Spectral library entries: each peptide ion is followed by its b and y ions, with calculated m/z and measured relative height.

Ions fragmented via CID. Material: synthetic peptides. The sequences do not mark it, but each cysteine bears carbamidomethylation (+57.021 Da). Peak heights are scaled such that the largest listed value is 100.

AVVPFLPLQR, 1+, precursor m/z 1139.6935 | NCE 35
367.234 4 b4
513.314 51 y4
514.302 8 b5
626.398 25 y5
627.386 32 b6
724.439 3 b7
837.523 5 b8
870.520 100 y7
965.582 17 b9
969.588 13 y8
1068.656 3 y9

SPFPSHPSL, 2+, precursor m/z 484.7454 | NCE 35
185.092 16 b2
219.134 3 y2
316.187 40 y3
319.169 7 y6++
327.156 5 b6++
332.160 31 b3
375.682 2 b7++
392.703 87 y7++
419.198 34 b8++
429.213 5 b4
441.229 29 y8++
453.246 4 y4
540.278 7 y5
637.330 100 y6
653.304 27 b6
784.399 34 y7
837.389 2 b8

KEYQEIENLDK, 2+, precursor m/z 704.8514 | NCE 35
258.145 8 b2
262.140 16 y2
339.658 5 b5++
366.200 2 y6++
375.224 12 y3
396.200 4 b6++
421.208 13 b3
430.722 4 y7++
460.722 11 b7++
489.267 50 y4
494.751 7 y8++
517.743 7 b8++
549.267 14 b4
574.285 22 b9++
576.283 13 y9++
618.309 53 y5
631.799 21 b10++
640.804 61 y10++
678.309 47 b5
731.393 32 y6
791.393 21 b6
860.436 44 y7
920.436 33 b7
988.495 33 y8
1034.479 12 b8
1147.563 37 b9
1151.558 90 y9
1262.590 78 b10
1280.600 100 y10

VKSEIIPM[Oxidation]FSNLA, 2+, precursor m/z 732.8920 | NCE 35
551.282 1 y5
557.329 7 b5
631.826 5 b11++
670.413 87 b6
688.368 9 b12++
698.318 1 y6
795.371 100 y7
908.455 12 y8
914.502 2 b8
1021.539 1 y9
1061.570 3 b9
1148.602 2 b10
1237.613 2 y11
1262.645 1 b11

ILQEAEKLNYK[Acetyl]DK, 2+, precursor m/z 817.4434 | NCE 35
262.140 11 y2
355.234 11 b3
411.721 2 y6++
432.245 32 y3
475.769 4 y7++
484.277 13 b4
520.293 2 b9++
540.290 2 y8++
555.314 15 b5
575.809 6 y9++
595.309 54 y4
640.330 14 y10++
684.356 32 b6
686.877 23 b11++
704.359 88 y11++
709.352 81 y5
744.391 8 b12++
760.901 75 y12++
822.436 24 y6
925.535 48 b8
950.531 100 y7
1039.578 25 b9
1079.573 75 y8
1150.610 82 y9
1202.642 25 b10
1279.653 54 y10
1372.747 22 b11
1407.711 17 y11
1487.774 32 b12

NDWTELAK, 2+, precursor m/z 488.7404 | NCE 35
147.113 3 y1
218.150 5 y2
230.077 30 b2
331.234 5 y3
374.205 2 y6++
416.156 25 b3
431.719 7 y7++
460.277 18 y4
517.204 4 b4
561.324 56 y5
646.247 1 b5
747.404 100 y6
759.331 3 b6
830.368 5 b7
862.430 7 y7